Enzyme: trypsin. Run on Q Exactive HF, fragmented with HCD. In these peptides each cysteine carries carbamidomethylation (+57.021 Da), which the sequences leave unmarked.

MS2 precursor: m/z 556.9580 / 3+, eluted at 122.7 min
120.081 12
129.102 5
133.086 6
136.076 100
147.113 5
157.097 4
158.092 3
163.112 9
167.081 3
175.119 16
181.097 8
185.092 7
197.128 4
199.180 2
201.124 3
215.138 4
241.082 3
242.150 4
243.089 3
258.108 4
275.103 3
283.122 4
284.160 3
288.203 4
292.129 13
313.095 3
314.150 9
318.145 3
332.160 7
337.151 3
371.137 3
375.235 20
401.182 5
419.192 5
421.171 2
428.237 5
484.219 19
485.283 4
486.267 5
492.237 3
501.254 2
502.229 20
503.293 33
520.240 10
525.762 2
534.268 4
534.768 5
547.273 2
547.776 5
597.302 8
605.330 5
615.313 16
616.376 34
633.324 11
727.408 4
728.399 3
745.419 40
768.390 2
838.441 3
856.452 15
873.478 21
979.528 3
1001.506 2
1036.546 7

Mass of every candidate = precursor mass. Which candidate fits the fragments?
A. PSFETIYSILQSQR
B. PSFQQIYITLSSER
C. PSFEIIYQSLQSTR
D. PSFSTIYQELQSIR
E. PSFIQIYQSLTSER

D fits best.

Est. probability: 99%
Explained peaks: 136.08 -> imm Y, 745.42 -> y_6, 616.38 -> y_5, 503.29 -> y_4, 873.48 -> y_7, 502.23 -> b_5-H2O, 375.24 -> y_3, 175.12 -> y_1, 615.31 -> b_6-H2O, 856.45 -> y_7-NH3, 292.13 -> int YQ, 120.08 -> imm F, 633.32 -> b_6, 520.24 -> b_5, 314.15 -> b_3-H2O, 332.16 -> b_3, 185.09 -> b_2, 1036.55 -> y_8, 486.27 -> y_4-NH3, 419.19 -> b_4, 401.18 -> b_4-H2O, 605.33 -> a_6, 428.24 -> y_7-H2O^2, 727.41 -> y_6-H2O, 157.10 -> a_2, 197.13 -> int TI-H2O, 215.14 -> int TI, 258.11 -> int QE, 288.20 -> y_2, 242.15 -> int LQ, 485.28 -> y_4-H2O, 728.40 -> y_6-NH3, 167.08 -> b_2-H2O, 158.09 -> y_1-NH3, 201.12 -> int SI, 421.17 -> int YQE